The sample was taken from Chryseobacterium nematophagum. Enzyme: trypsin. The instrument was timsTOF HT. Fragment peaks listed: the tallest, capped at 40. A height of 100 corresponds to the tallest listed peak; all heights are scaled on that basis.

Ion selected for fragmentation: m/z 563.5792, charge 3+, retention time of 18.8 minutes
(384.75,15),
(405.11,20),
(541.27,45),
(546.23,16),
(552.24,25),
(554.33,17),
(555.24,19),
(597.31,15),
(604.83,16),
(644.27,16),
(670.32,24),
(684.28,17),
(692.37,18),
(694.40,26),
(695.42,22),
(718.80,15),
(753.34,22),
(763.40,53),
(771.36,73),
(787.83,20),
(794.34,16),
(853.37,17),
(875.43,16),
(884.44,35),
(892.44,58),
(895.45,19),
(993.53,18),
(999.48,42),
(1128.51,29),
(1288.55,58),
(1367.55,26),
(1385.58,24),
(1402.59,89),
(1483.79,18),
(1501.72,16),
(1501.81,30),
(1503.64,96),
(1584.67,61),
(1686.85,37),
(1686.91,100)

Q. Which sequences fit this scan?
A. NATNC(+57.02)EDITEHQEK
Estimated confidence: very strong

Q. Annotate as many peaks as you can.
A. 1503.64: y12; 1402.59: y11; 771.36: y6; 1288.55: y10; 541.27: y4; 999.48: y8; 884.44: y7; 1128.51: y9; 1385.58: y11-NH3; 670.32: y5; 753.34: y6-H2O; 787.83: y13^2